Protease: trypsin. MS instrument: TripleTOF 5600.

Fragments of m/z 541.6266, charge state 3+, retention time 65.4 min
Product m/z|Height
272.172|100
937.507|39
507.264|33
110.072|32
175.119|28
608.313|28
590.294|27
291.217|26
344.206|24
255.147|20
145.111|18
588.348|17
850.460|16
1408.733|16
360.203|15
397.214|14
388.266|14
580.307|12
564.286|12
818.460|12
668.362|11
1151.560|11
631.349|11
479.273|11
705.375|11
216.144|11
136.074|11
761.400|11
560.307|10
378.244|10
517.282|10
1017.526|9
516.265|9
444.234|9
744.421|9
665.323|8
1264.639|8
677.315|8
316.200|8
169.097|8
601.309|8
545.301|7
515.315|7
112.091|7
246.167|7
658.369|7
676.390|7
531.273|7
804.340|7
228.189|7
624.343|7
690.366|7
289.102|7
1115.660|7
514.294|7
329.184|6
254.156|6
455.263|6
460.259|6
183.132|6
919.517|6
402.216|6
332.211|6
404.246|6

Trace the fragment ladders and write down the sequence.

The precursor ion (m/z 541.6266, charge 3+) has a neutral mass of 1621.858 Da.

From the C-terminus, the y series, with water plus one proton (19.018) as its origin:
y1 175.119: +156.101 = R
y2 272.172: +97.053 = P
y? 668.362: +396.190 = a gap, left open
Final y -> MH+: 954.50 = a gap, left open

b series (read from the N-terminus; start 1.007, a proton):
b1 216.144: +215.137 = A with the terminal +144.10
b2 344.206: +128.062 = Q
b3 507.264: +163.058 = Y
b4 608.313: +101.049 = T
b5 705.375: +97.062 = P
b6 818.460: +113.085 = L/I

Given the precursor mass, the b ion at 818.460 and the y ion at 668.362 break bonds that are 137.05 apart: H

So far the sequence reads (itraq4)-AQYTPLH<gap 396.190>PR, with masses in place of the unread parts. L is written for L/I.

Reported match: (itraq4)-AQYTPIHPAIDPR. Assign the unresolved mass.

- PAID: calculated 396.201, observed 396.190
Whole peptide: calculated 1621.870 Da, measured 1621.858.

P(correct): 99%
Peak assignments: 272.172: y2; 937.507: b7-H2O; 507.264: b3; 110.072: imm. H; 175.119: y1; 608.313: b4; 344.206: b2; 255.147: y2-NH3; 818.460: b6; 668.362: y6; 631.349: y11-H2O^2; 479.273: a3; 705.375: b5; 216.144: b1; 136.074: imm. Y; 169.097: int. PA